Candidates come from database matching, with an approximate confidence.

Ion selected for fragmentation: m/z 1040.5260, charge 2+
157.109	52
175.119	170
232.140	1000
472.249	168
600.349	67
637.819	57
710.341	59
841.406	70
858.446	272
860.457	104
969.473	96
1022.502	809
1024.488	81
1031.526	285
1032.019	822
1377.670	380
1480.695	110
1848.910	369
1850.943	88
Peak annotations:
| m/z | ion |
|---|---|
| 232.140 | y2 |
| 1032.019 | prec-NH3++ |
| 1848.910 | b16 |
| 1031.526 | prec-H2O++ |
| 858.446 | b15-H2O++ |
| 175.119 | y1 |
| 472.249 | b4 |
| 1480.695 | y13 |
| 860.457 | b7 |
| 600.349 | b5 |
| 710.341 | y6 |
| 157.109 | y1-H2O |
Leading candidate: RSVEKPYPNAVEYISDGR (prob. 0.90)
Modifications: none
Elemental formula: C91H142N26O30
Calculated mass: 2079.0385 Da
Error: -0.5 ppm
Matched intensity: 69%
Backbone bonds with an ion: 6 of 17
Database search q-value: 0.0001
Protein: Acylamino-acid-releasing enzyme (CCNA_03355, A0A0H3CC42)
Position in protein: 197-214
Species: Caulobacter vibrioides
Observed mass: 2079.037 Da
Order taken from the database: R1-E4, P6-Y7, P8-E12, Y13-D16

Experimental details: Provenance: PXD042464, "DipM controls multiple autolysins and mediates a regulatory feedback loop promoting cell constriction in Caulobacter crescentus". The sample was taken from Caulobacter vibrioides. Proteolysis was carried out with trypsin. Tandem mass spectra were obtained on Q Exactive Plus by means of HCD fragmentation.